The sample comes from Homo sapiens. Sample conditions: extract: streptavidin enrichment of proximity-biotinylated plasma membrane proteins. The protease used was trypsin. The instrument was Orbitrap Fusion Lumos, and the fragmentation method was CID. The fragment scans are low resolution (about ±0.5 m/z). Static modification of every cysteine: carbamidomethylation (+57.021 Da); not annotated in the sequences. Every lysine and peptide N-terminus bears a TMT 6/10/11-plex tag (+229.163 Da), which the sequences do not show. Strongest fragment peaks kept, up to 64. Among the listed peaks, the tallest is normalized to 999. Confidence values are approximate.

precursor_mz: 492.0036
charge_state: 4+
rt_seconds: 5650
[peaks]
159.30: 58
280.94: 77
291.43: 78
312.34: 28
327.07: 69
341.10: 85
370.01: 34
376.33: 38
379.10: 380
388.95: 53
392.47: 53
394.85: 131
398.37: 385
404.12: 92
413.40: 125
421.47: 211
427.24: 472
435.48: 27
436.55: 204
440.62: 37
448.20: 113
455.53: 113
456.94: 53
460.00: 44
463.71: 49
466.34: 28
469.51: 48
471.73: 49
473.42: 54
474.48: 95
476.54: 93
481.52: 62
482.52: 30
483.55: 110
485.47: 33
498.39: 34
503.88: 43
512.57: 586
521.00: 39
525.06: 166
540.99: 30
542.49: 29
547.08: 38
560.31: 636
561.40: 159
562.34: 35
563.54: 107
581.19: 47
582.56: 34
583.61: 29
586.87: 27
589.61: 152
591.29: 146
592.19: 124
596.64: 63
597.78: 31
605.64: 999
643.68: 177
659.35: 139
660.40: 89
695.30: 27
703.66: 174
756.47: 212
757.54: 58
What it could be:
- VHDVNDNWPVFTHR - 99%
PTMs: only the fixed ones; Formula: C86[13C]4H130N25[15N]O24; Theoretical neutral mass: 1963.9856 Da; Explained intensity: 48%; Bonds covered: 9 of 13; Source protein: Cadherin-5 (CDH5, P33151); Location: 141-154; Observed mass: 1963.985 Da
Peak identities:
b8++ 605.64
y4 560.31
b7++ 512.57
y6++ 379.10
y6 756.47
y10++ 643.68
b10++ 703.66
y4 M+1 561.40
y5 659.35
y3 413.40
b6++ 455.53
b4++ 341.10
y6 M+1 757.54
y2 312.34
b2 466.34